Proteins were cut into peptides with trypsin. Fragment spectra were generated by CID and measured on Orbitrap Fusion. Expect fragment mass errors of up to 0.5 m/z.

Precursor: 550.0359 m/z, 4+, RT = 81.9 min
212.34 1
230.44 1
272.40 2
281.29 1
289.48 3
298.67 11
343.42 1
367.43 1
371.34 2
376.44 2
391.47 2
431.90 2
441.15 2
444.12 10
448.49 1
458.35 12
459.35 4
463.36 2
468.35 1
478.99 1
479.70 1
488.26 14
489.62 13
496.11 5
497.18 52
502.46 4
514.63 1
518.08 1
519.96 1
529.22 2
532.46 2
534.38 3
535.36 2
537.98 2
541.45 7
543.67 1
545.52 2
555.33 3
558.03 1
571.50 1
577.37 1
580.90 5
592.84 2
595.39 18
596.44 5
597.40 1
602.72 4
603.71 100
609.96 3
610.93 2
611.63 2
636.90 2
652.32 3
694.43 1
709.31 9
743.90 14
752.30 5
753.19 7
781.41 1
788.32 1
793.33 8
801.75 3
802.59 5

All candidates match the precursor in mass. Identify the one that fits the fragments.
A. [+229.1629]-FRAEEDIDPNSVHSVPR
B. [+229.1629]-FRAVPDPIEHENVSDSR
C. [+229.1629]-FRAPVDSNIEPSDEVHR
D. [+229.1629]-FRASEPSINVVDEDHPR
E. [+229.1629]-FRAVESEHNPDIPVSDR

Option A.

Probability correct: 0.99
Marked peaks:
603.71,b8++
497.18,y9++
595.39,y5
488.26,y9-NH3++ or y9-H2O++
489.62,b6++
458.35,y4
298.67,y5++
709.31,b10++
793.33,b12-H2O++ or b12-NH3++
596.44,y5 13C
752.30,b11++
459.35,y4 13C
371.34,y3